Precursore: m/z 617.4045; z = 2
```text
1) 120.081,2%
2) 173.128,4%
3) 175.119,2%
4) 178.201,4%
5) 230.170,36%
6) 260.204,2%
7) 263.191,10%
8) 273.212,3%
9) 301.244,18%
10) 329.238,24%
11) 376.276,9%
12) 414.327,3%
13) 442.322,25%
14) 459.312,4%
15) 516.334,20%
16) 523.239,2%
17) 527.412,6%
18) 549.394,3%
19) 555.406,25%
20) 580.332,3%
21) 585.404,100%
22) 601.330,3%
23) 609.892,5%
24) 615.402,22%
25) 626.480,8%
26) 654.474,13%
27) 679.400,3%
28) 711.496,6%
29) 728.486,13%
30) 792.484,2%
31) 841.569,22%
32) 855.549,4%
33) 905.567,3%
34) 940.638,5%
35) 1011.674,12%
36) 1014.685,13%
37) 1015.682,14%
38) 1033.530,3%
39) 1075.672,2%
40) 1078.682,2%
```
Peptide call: [+229.1629]-VLIVGM[+15.9949]K[+229.1629] - 0.99
Calculated mass: 1232.7932 Da
Precursor error: +1.0 ppm
Intensity explained: 79%
Bond coverage: 6 of 6
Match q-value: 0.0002
Protein match: SUMO-activating enzyme subunit 1 (Sae1, Q9R1T2)
Residues: 43-49
Species: Mus musculus
Precursor neutral mass: 1232.794 Da
Residues the ladder does not order: none
Fragment ions:
376.276: y1
580.332: y3
679.400: y4
792.484: y5
905.567: y6
329.238: b1
442.322: b2
555.406: b3
654.474: b4
711.496: b5
459.312: y2-CH4SO
516.334: y3-CH4SO
615.402: y4-CH4SO
728.486: y5-CH4SO
841.569: y6-CH4SO
301.244: a1
414.327: a2
527.412: a3
626.480: a4
585.404: precursor-CH4SO²⁺
230.170: whole tag

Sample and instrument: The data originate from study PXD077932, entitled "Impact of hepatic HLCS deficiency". The sample derives from Mus musculus. Recorded for this sample: run type: fraction series; material: liver; genotype: Hlcs floxed; time: 24 h fasted; tmt mix: eGFP-injected control and iCre-injected Hlcs liver knockout; fraction: 24. Cleaved with trypsin. Which instrument and fragmentation? Orbitrap Fusion Lumos and HCD.